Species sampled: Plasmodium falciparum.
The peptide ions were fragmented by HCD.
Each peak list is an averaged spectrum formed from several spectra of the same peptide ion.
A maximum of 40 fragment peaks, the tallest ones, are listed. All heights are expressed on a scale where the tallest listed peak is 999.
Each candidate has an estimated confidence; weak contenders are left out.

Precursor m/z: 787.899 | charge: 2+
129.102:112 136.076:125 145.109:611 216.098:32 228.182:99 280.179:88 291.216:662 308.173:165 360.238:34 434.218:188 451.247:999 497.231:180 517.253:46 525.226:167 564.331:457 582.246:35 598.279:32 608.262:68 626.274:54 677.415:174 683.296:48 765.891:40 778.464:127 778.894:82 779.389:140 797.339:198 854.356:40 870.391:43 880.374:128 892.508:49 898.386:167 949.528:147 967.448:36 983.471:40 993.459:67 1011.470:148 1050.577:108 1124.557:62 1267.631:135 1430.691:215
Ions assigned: 291.216 y1 | 451.247 y2 | 564.331 y3 | 677.415 y4 | 778.464 y5 | 892.508 y6 | 949.528 y7 | 1050.577 y8 | 1267.631 y10 | 308.173 b1 | 525.226 b3 | 626.274 b4 | 683.296 b5 | 797.339 b6 | 898.386 b7 | 1011.470 b8 | 1124.557 b9 | 434.218 y2-NH3 | 608.262 b4-H2O | 880.374 b7-H2O | 993.459 b8-H2O | 280.179 a1 | 497.231 a3 | 598.279 a4 | 870.391 a7 | 983.471 a8 | 778.894 precursor-H2O^2 | 779.389 precursor-NH3^2 | 216.098 int. NT | 136.076 imm Y | 145.109 intact tag
Peptide matches:
1) [iTRAQ4plex]-YGC[Carbamidomethyl]TGNTLIC[Carbamidomethyl]K[iTRAQ4plex] [99%]
Mods: an iTRAQ 4-plex tag on the N-terminus, carbamidomethylation on C3, carbamidomethylation on C10 and an iTRAQ 4-plex tag on K11 | Molecular formula: C61[13C]6H111N17[15N]2O20S2 | Monoisotopic mass: 1573.7836 Da | Bond coverage: 9 of 10 | Residues the ladder does not order: G2-C3